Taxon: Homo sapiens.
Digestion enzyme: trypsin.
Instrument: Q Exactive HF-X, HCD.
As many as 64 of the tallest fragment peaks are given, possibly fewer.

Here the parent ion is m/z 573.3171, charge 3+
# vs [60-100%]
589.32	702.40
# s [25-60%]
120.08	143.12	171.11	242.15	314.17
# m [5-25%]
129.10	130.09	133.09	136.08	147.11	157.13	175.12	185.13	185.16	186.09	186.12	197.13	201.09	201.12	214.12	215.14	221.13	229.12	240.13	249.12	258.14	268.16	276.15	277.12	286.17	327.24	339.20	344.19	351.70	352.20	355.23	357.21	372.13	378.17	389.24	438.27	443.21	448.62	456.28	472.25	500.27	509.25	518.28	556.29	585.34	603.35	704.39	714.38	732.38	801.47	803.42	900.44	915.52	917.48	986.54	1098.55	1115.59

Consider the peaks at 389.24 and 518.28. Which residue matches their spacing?
The peaks are 129.04 apart, matching glutamate (E) with residue mass 129.04.

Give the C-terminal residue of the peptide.
It is lysine (K).

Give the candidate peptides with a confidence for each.
VAALTFEANVLAELEK, probability 0.99

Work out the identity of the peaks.
- 120.08: F immonium
- 129.10: y_1-H2O
- 130.09: y_1-NH3
- 143.12: a_2
- 147.11: y_1
- 157.13: int AL-CO
- 171.11: b_2
- 185.13: int AL
- 186.09: int AN
- 186.12: int NV-CO
- 197.13: int LT-H2O
- 201.09: int EA
- 214.12: int NV
- 215.14: int LT
- 221.13: int TF-CO
- 242.15: b_3
- 249.12: int TF
- 258.14: y_2-H2O
- 268.16: int ALT-H2O
- 276.15: y_2
- 277.12: int FE
- 286.17: int ALT
- 314.17: int LAE
- 327.24: a_4
- 351.70: y_6++
- 355.23: b_4
- 357.21: int AALT
- 378.17: int TFE
- 389.24: y_3
- 438.27: b_5-H2O
- 443.21: int AELE
- 456.28: b_5
- 500.27: y_4-H2O
- 518.28: y_4
- 585.34: b_6-H2O
- 589.32: y_5
- 603.35: b_6
- 702.40: y_6
- 704.39: a_7
- 714.38: b_7-H2O
- 732.38: b_7
- 801.47: y_7
- 803.42: b_8
- 900.44: b_9-NH3
- 915.52: y_8
- 917.48: b_9
- 986.54: y_9
- 1098.55: y_10-NH3
- 1115.59: y_10

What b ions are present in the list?
b2, b3, b4, b5, b6, b7, b8 and b9.

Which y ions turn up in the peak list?
y1, y2, y3, y4, y5, y6, y7, y8, y9 and y10.

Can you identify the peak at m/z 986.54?
m/z 986.54 is y_9: the last 9 residues (ANVLAELEK), charge 1+.